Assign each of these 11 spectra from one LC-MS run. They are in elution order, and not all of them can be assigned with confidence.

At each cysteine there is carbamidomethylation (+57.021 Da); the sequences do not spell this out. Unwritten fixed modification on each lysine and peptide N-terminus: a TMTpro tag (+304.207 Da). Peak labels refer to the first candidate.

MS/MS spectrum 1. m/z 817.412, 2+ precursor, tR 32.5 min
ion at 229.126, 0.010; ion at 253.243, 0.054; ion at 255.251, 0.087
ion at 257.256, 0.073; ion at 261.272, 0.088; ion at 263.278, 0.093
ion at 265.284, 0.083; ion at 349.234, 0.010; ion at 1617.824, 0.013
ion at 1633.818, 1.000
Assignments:
m/z 229.126: y_2-NH3
m/z 1633.818: precursor
Ranking:
1. QAGGAGAEGAAGGEAR: 0.60
2. anything else: 0.40

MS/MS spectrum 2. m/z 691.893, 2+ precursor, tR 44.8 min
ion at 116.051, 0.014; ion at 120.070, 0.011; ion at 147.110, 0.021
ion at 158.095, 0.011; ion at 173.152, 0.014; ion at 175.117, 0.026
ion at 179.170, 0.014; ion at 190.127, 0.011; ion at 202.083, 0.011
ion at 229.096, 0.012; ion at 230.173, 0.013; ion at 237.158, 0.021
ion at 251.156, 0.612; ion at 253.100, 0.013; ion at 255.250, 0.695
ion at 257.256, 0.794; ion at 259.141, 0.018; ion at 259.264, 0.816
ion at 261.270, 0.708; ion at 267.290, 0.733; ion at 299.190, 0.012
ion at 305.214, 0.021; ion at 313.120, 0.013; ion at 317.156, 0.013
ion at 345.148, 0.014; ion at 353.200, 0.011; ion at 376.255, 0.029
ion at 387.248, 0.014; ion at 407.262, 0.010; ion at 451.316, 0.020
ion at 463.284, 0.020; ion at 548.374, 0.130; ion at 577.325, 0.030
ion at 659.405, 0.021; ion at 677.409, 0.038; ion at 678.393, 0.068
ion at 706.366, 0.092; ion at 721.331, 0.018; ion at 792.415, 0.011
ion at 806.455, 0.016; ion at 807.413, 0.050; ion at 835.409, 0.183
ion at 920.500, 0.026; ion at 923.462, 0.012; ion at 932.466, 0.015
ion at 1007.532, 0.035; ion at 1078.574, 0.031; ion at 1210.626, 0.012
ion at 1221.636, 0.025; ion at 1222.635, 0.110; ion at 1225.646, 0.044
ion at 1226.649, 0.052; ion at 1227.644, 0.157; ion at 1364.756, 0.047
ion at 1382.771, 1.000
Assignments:
m/z 451.316: y_1
m/z 548.374: y_2
m/z 677.409: y_3
m/z 806.455: y_4
m/z 920.500: y_5
m/z 1007.532: y_6
m/z 376.255: b_1
m/z 463.284: b_2
m/z 577.325: b_3
m/z 706.366: b_4
m/z 835.409: b_5
m/z 932.466: b_6
m/z 659.405: y_3-H2O
m/z 807.413: a_5
m/z 1382.771: precursor
m/z 305.214: whole tag
Ranking:
1. ASNEEPK: 0.90
Explained intensity: 25%; Specificity: one end was not made by the enzyme; Order not fixed by the main ion series: none

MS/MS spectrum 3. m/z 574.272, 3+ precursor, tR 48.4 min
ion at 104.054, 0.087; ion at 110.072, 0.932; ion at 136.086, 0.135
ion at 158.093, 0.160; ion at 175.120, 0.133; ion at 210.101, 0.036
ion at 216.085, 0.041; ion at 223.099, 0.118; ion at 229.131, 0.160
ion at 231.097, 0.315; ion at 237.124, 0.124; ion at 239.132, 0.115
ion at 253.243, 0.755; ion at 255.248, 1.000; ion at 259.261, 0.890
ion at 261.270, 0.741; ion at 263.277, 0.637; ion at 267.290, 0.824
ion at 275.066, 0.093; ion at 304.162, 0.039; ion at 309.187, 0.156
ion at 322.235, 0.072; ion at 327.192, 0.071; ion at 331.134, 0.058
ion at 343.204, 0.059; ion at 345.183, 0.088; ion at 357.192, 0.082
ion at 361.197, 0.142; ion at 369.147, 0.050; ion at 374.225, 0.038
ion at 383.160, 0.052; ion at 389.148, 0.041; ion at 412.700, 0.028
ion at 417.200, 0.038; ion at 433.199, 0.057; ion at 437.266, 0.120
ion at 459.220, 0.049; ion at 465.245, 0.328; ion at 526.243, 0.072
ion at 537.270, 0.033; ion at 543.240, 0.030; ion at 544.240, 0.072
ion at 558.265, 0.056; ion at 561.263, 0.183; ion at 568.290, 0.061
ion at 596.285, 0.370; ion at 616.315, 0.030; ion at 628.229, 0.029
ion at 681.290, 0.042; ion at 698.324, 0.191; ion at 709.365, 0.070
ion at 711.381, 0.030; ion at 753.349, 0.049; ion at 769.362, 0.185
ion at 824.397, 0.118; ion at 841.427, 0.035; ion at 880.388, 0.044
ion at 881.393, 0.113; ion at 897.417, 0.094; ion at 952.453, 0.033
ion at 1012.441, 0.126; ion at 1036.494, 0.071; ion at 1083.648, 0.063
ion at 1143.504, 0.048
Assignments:
m/z 175.120: y_1
m/z 304.162: y_2
m/z 433.199: y_3
m/z 561.263: y_4
m/z 698.324: y_5
m/z 769.362: y_6
m/z 897.417: y_7
m/z 1012.441: y_8
m/z 465.245: b_1
m/z 596.285: b_2
m/z 709.365: b_3
m/z 824.397: b_4
m/z 952.453: b_5
m/z 158.093: y_1-NH3
m/z 544.240: y_4-NH3
m/z 681.290: y_5-NH3
m/z 880.388: y_7-NH3
m/z 568.290: a_2
m/z 104.054: immonium M
m/z 110.072: immonium H
Ranking:
1. CMIDQAHQEER: 0.99
Explained intensity: 30%; Order not fixed by the main ion series: none

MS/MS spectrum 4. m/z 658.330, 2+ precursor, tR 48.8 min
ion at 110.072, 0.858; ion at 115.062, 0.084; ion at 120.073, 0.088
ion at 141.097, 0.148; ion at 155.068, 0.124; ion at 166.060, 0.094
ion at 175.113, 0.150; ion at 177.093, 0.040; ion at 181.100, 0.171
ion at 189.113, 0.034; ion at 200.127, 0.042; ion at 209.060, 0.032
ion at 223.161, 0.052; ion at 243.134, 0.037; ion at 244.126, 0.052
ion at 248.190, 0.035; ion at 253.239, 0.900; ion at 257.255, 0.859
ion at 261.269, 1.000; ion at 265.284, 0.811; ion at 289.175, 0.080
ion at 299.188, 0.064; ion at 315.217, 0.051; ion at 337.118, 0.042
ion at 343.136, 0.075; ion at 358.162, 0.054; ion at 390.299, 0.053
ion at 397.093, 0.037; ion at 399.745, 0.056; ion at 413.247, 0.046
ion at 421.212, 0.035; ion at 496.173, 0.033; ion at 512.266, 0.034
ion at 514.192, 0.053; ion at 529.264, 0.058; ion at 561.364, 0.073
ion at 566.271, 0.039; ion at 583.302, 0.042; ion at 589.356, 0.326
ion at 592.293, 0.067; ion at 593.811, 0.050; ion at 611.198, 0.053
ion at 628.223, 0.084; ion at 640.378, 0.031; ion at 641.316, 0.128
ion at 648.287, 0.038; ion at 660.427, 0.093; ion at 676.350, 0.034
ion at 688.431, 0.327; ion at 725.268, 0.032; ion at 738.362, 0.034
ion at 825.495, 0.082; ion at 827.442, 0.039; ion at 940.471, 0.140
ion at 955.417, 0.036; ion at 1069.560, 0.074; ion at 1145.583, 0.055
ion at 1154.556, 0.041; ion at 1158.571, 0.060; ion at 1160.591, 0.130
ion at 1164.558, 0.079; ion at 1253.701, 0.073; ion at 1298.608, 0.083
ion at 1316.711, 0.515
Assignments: none made
Ranking: none found

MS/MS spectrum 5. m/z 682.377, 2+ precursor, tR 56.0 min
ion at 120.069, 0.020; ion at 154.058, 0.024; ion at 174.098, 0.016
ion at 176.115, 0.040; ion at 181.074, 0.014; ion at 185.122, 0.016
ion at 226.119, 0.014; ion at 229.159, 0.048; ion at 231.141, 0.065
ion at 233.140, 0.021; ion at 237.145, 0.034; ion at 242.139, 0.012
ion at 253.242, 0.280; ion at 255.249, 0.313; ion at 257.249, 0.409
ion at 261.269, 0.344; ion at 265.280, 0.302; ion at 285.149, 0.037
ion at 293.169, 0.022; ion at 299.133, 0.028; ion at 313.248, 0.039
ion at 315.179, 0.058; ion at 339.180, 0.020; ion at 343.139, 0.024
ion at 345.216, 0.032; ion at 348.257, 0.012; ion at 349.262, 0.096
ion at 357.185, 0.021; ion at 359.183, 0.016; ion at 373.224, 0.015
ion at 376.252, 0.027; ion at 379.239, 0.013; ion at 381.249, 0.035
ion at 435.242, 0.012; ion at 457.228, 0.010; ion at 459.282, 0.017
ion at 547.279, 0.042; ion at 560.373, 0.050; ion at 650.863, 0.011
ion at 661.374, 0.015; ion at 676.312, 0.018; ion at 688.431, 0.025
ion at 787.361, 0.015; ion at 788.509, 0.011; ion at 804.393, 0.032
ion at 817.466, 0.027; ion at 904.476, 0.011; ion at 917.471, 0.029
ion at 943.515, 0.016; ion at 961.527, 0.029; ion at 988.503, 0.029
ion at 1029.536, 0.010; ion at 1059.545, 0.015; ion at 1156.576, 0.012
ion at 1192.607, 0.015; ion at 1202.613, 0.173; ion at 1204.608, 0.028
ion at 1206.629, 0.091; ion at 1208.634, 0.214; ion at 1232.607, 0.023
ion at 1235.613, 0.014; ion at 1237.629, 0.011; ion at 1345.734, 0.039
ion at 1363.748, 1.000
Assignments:
m/z 547.279: y_5
m/z 804.393: y_7
m/z 917.471: y_8
m/z 988.503: y_9
m/z 376.252: b_1
m/z 560.373: b_3
m/z 688.431: b_4
m/z 817.466: b_5
m/z 961.527: b_7
m/z 787.361: y_7-NH3
m/z 943.515: b_7-H2O
m/z 348.257: a_1
m/z 1363.748: precursor
Ranking:
1. AAIQESGVER: 0.85
2. anything else: 0.15
Explained intensity: 30%; Specificity: one end was not made by the enzyme; Order not fixed by the main ion series: S6-G7, V8-R10

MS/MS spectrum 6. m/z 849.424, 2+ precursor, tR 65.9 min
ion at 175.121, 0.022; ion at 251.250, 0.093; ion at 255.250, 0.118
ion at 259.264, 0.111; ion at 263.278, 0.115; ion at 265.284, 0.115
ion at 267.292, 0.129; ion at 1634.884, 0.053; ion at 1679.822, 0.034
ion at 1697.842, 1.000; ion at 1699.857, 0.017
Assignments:
m/z 175.121: y_1
m/z 1697.842: precursor
Ranking:
1. DGCLSENTTLQR: 0.60
2. anything else: 0.40

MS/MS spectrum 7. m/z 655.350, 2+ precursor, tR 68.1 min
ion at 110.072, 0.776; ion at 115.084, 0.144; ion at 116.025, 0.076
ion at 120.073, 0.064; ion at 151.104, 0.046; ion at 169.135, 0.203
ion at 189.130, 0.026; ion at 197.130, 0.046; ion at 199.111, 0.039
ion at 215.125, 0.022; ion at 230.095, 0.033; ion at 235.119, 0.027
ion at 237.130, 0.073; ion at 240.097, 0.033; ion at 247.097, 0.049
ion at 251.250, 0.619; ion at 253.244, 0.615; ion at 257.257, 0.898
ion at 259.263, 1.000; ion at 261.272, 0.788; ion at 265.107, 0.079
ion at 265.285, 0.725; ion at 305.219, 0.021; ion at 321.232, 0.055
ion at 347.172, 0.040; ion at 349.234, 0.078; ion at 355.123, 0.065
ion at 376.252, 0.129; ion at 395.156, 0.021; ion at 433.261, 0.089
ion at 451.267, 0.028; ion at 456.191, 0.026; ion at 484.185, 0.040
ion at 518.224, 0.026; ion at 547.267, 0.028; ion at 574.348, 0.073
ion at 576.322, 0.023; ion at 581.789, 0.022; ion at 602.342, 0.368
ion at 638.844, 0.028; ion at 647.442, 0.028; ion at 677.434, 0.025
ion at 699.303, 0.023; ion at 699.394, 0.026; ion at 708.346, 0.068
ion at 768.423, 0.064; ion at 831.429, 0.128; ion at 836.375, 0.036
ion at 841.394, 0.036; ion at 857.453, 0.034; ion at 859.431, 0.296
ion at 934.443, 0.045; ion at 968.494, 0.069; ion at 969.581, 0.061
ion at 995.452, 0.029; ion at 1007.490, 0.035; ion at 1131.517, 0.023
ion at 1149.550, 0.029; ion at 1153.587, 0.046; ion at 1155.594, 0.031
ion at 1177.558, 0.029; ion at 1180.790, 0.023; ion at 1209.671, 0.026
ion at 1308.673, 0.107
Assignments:
m/z 451.267: y_4
m/z 708.346: y_6
m/z 934.443: y_8
m/z 376.252: b_1
m/z 602.342: b_3
m/z 699.394: b_4
m/z 859.431: b_5
m/z 547.267: b_7^2
m/z 574.348: a_3
m/z 831.429: a_5
m/z 484.185: internal PEPC
m/z 110.072: immonium H
Ranking:
1. APEPCHPVV: 0.40
2. anything else: 0.60

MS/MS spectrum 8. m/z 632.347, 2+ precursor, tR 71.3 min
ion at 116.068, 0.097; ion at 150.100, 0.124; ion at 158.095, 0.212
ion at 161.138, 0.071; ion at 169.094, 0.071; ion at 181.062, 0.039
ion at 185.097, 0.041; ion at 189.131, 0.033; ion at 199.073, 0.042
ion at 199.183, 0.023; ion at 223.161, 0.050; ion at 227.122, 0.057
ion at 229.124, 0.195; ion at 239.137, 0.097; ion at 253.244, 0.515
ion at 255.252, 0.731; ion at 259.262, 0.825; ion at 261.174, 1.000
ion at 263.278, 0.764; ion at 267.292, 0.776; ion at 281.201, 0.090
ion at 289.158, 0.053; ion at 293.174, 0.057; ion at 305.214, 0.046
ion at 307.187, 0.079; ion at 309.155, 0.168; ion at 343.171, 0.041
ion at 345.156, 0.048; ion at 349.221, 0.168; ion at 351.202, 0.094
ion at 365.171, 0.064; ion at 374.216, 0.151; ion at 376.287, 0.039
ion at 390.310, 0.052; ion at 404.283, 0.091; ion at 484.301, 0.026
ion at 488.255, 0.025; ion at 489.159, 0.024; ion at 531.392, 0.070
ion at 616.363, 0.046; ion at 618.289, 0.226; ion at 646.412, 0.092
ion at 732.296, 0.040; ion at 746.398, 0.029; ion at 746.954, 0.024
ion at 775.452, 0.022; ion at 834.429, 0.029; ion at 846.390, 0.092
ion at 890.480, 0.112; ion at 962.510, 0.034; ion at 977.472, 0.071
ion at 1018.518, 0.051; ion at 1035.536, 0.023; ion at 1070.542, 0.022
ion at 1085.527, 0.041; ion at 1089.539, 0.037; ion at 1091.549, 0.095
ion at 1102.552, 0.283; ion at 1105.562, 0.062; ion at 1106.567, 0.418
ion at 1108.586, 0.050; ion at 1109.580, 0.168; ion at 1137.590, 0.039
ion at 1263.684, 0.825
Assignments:
m/z 374.216: y_3
m/z 618.289: y_5
m/z 846.390: y_7
m/z 531.392: b_2
m/z 646.412: b_3
m/z 775.452: b_4
m/z 890.480: b_5
m/z 1018.518: b_6
m/z 158.095: y_1-NH3
m/z 390.310: a_1
m/z 1263.684: precursor
m/z 305.214: whole tag
Ranking:
1. ILDEDQAR: 0.70
2. anything else: 0.30

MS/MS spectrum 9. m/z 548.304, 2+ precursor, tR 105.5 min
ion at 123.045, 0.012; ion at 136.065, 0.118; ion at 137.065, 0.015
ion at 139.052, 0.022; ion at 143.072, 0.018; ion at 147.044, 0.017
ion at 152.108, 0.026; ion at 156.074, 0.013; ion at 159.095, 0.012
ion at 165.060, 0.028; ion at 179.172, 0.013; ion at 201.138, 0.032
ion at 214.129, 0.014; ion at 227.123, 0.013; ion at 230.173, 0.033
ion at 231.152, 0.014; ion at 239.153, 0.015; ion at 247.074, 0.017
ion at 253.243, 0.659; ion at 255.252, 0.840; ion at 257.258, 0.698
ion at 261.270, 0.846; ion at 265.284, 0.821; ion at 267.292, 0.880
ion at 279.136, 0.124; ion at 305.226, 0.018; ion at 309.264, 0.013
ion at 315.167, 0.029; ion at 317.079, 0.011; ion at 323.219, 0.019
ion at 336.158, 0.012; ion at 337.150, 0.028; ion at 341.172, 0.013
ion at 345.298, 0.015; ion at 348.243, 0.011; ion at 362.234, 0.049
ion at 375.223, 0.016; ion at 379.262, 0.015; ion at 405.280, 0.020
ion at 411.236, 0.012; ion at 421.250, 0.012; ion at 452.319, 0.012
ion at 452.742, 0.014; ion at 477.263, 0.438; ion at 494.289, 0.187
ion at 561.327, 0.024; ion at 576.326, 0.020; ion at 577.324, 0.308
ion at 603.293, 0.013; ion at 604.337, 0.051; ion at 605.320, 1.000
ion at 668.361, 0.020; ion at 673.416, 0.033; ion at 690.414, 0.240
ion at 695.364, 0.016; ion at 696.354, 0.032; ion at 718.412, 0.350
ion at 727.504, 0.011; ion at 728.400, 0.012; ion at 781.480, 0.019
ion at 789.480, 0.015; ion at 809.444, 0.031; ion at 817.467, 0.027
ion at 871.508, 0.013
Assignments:
m/z 279.136: y_2
m/z 362.234: b_1
m/z 477.263: b_2
m/z 605.320: b_3
m/z 718.412: b_4
m/z 817.467: b_5
m/z 577.324: a_3
m/z 690.414: a_4
m/z 789.480: a_5
Ranking:
1. GDQLVPY: 0.85
2. anything else: 0.15
Explained intensity: 30%; Specificity: one end was not made by the enzyme; Order not fixed by the main ion series: P6-Y7

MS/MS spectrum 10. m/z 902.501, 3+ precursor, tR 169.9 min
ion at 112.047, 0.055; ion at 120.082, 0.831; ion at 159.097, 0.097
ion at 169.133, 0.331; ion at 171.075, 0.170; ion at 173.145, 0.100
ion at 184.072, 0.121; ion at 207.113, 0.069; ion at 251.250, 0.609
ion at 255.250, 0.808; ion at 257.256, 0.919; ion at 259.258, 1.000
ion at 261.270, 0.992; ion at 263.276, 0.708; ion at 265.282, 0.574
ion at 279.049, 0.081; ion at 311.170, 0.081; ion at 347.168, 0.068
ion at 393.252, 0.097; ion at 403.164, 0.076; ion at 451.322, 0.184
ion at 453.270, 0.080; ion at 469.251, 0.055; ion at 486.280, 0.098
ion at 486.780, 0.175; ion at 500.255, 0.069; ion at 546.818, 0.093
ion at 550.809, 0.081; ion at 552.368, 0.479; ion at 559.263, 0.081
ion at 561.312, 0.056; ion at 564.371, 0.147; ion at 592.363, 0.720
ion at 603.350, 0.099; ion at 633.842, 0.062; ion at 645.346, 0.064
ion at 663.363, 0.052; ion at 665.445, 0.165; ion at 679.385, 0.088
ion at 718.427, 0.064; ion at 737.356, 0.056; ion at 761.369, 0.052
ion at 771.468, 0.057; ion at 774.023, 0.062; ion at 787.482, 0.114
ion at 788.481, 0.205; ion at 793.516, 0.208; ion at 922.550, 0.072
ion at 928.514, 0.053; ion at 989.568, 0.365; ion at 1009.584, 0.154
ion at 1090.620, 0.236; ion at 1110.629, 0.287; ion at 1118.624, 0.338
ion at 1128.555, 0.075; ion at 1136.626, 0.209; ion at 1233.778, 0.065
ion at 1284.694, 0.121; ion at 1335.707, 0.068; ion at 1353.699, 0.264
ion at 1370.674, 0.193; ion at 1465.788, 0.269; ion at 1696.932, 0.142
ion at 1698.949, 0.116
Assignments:
m/z 451.322: y_1
m/z 633.842: y_8^2
m/z 1136.626: y_16^2
m/z 603.350: b_7-H2O^2
Ranking:
1. QLYRARMNTLEM(+15.99)TPEVK selected as M+1: 0.10
2. QLYRARM(+15.99)NTLEMTPEVK selected as M+1: 0.10
3. SCAAKCPDIATQLAGTK selected as M+1: 0.05
4. anything else: 0.75

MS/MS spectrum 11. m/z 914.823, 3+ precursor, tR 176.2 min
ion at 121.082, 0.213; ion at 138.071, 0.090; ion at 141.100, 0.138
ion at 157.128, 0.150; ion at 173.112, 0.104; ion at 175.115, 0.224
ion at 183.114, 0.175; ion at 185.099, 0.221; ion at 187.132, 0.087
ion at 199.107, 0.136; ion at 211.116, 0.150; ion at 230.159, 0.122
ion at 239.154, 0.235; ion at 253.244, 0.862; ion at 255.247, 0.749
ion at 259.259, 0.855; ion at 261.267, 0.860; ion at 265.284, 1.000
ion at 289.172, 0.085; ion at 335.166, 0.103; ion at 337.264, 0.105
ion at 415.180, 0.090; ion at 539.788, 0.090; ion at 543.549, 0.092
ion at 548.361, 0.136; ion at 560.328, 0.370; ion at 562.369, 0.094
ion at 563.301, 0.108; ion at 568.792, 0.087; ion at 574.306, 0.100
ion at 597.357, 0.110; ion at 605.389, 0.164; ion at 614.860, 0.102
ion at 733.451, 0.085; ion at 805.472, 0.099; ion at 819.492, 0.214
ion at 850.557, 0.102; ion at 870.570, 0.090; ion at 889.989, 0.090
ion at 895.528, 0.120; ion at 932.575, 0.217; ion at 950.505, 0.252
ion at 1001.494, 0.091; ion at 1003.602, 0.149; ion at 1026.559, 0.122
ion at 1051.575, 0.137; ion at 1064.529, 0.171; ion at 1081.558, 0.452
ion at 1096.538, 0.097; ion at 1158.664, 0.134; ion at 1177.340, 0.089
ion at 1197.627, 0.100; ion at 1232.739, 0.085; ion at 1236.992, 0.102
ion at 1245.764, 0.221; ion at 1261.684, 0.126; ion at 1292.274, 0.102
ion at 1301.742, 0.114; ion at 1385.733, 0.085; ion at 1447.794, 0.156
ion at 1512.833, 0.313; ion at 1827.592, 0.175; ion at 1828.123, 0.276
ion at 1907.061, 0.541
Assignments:
m/z 950.505: y_9
m/z 1081.558: y_10
m/z 819.492: b_6
m/z 932.575: b_7
m/z 1003.602: b_8
m/z 1447.794: b_12
m/z 1064.529: y_10-NH3
Ranking:
1. SAVSGIIADLDTTIMFATAGTLNR: 0.75
2. anything else: 0.25

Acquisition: Derived from Cricetulus griseus. Sample details: run type: fraction series; strain: CHO-K1 GS; material: cells; extract: tryptic peptides, high pH reversed-phase fraction; fraction: fraction 1. For digestion, trypsin was used. Acquisition was done on timsTOF Pro.